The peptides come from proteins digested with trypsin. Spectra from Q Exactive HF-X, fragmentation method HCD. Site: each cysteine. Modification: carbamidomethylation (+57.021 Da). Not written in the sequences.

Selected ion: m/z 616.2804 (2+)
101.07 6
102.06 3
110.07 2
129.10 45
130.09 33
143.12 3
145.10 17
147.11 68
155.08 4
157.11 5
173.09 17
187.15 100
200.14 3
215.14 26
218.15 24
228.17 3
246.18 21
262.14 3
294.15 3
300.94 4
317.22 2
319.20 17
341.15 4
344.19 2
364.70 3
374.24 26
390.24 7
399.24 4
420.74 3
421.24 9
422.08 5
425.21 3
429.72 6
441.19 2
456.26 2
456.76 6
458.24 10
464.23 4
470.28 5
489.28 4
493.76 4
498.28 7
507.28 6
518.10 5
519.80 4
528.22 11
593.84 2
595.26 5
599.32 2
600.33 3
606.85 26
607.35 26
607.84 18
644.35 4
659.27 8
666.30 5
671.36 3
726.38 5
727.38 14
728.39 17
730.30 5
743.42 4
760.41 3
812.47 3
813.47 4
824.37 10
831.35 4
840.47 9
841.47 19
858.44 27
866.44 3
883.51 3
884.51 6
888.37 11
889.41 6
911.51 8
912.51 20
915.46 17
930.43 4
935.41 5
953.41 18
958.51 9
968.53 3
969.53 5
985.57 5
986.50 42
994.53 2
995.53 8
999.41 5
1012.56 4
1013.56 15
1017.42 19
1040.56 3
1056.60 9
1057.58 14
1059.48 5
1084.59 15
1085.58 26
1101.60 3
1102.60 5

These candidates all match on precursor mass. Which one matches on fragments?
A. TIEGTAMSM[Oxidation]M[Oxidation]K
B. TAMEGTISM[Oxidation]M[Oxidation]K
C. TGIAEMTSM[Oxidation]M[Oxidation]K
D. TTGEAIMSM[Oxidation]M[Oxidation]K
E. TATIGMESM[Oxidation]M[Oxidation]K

A fits best.

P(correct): 98%
Peaks accounted for:
102.06: immonium E
129.10: y1-H2O
130.09: y1-NH3
147.11: y1
187.15: a2
215.14: b2
294.15: y2
344.19: b3
441.19: y3
464.23: y4-CH4SO
528.22: y4
595.26: y5-CH4SO
659.27: y5
666.30: y6-CH4SO
730.30: y6
831.35: y7
888.37: y8
953.41: y9-CH4SO
999.41: y9-H2O
1017.42: y9